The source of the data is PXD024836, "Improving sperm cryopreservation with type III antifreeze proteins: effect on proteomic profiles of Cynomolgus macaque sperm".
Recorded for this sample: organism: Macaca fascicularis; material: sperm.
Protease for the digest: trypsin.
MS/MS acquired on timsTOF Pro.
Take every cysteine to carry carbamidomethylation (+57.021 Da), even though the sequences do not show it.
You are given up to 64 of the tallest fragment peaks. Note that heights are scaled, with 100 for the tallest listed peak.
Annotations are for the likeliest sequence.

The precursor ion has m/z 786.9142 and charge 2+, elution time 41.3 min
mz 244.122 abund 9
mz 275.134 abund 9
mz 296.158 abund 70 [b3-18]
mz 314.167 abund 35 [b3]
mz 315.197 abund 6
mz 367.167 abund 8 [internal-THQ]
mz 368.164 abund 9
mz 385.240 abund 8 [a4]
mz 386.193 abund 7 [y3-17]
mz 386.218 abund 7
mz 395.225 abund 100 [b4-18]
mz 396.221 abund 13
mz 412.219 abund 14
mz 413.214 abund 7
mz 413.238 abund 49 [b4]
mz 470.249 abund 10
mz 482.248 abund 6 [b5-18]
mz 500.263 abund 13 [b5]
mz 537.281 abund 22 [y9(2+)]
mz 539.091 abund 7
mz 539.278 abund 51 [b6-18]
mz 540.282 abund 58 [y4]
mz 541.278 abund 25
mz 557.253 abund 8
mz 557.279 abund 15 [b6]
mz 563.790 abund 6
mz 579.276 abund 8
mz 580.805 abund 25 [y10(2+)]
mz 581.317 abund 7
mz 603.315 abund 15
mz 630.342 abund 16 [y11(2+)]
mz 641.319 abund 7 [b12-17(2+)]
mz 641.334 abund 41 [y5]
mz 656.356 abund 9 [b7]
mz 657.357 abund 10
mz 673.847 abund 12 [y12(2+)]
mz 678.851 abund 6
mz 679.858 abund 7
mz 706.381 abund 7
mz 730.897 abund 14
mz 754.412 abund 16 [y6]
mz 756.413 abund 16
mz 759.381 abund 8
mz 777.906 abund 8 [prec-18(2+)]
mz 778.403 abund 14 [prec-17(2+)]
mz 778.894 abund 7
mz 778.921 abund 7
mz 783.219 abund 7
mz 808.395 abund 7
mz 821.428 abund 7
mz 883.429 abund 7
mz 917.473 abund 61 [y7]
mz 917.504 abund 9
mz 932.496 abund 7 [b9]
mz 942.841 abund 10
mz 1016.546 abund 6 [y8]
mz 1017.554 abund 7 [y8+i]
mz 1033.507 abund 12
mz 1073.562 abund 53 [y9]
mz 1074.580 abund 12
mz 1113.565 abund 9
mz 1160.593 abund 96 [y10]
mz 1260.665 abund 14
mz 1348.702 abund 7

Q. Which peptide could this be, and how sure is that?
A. [Acetyl]-ALSVSGVYLTHQQK - 99%